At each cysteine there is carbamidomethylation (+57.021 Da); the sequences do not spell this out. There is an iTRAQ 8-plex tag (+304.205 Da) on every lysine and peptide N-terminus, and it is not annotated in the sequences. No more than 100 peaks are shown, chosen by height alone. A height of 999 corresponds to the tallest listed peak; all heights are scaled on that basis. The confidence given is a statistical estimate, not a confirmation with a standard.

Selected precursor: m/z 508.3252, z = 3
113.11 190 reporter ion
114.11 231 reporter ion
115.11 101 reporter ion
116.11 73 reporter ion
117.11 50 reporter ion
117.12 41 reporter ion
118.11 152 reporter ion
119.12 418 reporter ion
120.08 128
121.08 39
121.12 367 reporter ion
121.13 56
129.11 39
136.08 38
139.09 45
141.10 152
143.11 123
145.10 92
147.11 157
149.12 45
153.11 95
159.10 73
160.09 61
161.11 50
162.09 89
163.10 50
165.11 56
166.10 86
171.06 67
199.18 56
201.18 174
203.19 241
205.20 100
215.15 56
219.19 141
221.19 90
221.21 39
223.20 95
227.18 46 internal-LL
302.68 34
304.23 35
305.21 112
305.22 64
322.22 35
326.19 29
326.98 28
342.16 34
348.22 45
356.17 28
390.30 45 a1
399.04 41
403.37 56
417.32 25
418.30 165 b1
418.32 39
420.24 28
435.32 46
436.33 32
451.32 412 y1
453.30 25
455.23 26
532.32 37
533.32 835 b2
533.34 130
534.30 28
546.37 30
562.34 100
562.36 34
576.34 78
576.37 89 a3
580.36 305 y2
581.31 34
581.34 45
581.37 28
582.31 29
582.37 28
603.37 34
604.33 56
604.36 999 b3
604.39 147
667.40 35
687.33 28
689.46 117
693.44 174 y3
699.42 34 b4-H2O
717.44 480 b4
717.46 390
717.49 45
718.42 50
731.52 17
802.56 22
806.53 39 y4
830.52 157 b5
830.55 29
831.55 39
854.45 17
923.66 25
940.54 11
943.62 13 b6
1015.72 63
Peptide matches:
1. LDALLLEK: near certain
Mods: only the fixed ones
Chemical formula: C56[13C]14H123N15[15N]2O19
Monoisotopic mass: 1521.9592 Da
Precursor error: -3.5 ppm
Intensity explained: 52%
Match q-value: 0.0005
Protein: GRIP and coiled-coil domain-containing protein 2 (Gcc2, Q8CHG3)
Position in protein: 77-84
Protein's organism: Mus musculus
Order not fixed by the main ion series: none

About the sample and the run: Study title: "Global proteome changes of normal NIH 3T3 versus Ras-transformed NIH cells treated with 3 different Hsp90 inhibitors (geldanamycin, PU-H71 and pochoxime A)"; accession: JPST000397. The sample material stems from Mus musculus. The sample: material: cultured fibroblast cells; time: 24 h treatment; medium: DMEM with 10% fetal bovine serum; mixed in run: normal NIH-3T3 and Ras-transformed NIH-3T3 cells treated with vehicle (DMSO), geldanamycin, PU-H71 or pochoxime A. The digestion used trypsin. Note that the instrument was TripleTOF 5600.